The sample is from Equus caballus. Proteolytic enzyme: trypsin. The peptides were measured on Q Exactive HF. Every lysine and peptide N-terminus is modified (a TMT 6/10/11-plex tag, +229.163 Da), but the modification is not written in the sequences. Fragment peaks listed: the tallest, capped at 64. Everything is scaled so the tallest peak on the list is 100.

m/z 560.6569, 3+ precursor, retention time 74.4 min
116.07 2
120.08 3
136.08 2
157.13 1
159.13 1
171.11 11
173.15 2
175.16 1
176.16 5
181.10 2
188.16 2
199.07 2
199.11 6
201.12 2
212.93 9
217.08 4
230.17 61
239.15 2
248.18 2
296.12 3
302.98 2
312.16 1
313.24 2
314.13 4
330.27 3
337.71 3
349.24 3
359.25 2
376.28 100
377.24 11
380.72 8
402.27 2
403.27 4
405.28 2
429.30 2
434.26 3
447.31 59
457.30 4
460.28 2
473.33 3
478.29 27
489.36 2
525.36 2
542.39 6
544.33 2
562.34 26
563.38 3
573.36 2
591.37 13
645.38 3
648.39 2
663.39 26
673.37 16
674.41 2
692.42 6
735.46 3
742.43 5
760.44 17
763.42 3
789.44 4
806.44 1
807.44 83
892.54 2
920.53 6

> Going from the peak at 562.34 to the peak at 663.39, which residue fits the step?
Gap of 101.05 observed, consistent with residue mass 101.05 for threonine (T).

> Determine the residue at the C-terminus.
K, that is, lysine.

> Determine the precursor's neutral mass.
1678.949 Da. Working: subtract the proton mass 1.00728 from the m/z, then multiply by 3.

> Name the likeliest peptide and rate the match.
FTITDLPTDAK [0.99]

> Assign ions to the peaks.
{"y1": 376.28, "y2": 447.31, "y3": 562.34, "y4": 663.39, "y5": 760.44, "y5^2": 380.72, "b1": 377.24, "b2": 478.29, "b3": 591.37, "b4": 692.42, "b5": 807.44, "b6": 920.53, "y1-17": 359.25, "y2-18": 429.30, "y3-18": 544.33, "y4-18": 645.38, "y5-18": 742.43, "b2-18": 460.28, "b3-18": 573.36, "b4-18": 674.41, "b5-18": 789.44, "a1": 349.24, "a3": 563.38, "a6": 892.54, "int. PT-28": 171.11, "int. PT-18": 181.10, "int. TD-18": 199.07, "int. PT": 199.11, "int. TD": 217.08, "int. PTD-18": 296.12, "int. PTD": 314.13, "immonium F": 120.08, "tag ion": 230.17}

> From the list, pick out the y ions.
y1, y2, y3, y4 and y5.

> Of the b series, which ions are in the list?
b1, b2, b3, b4, b5 and b6.

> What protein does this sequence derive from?
Myosin-binding protein C, slow-type (MYBPC1, A0A3Q2L3W6), residues 814 to 824.

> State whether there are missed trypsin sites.
No, none.